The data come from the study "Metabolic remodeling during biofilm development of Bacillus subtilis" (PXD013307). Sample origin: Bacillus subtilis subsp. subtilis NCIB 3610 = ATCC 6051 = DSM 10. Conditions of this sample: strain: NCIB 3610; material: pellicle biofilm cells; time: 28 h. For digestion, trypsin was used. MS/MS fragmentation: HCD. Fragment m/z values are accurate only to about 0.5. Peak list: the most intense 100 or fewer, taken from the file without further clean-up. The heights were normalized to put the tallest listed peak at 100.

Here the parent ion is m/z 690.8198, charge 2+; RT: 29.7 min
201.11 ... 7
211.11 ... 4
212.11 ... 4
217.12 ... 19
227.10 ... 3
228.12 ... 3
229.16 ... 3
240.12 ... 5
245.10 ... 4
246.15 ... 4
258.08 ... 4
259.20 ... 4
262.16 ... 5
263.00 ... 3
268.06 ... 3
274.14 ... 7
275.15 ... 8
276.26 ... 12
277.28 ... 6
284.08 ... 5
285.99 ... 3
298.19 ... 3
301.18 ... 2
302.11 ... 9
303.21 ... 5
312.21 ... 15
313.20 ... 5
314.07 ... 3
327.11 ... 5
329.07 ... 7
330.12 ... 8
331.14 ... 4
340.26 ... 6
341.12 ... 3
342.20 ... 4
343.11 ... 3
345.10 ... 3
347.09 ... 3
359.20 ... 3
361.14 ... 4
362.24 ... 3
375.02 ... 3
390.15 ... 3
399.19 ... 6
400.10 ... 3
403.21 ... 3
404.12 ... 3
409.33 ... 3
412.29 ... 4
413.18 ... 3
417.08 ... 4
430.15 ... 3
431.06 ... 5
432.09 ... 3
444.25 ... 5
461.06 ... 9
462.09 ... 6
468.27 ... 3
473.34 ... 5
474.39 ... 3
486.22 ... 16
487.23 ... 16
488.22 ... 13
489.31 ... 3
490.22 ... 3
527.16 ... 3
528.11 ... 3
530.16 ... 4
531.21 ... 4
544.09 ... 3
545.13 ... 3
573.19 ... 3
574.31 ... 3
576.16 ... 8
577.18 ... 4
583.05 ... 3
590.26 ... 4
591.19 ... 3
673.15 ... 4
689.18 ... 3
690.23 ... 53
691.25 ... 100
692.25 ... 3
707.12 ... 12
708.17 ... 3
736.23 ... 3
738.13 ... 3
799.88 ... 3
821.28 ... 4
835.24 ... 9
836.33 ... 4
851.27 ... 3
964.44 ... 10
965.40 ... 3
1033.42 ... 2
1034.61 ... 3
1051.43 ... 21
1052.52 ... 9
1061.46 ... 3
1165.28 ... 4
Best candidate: DTLSEQMDNTVK (0.99)
PTMs: none
Calculated mass: 1379.6239 Da
Protein: Polyketide biosynthesis protein PksE (pksE, O34787)
Protein's organism: Bacillus subtilis
Measured neutral mass: 1379.625 Da
Order not fixed by the main ion series: D1-T2, T10-K12
Peak labels:
b2+	217.12
a3+	302.11
b3-H2O+	312.21
b3+	330.12
y3+	347.09
b4-H2O+	399.19
b4+	417.08
y4+	461.06
b5-H2O+	528.11
y5+	576.16
y5+ M+1	577.18
y6+	707.12
y6+ M+1	708.17
y7+	835.24
y7+ M+1	836.33
y8+	964.44
y8+ M+1	965.40
y9+	1051.43
y9+ M+1	1052.52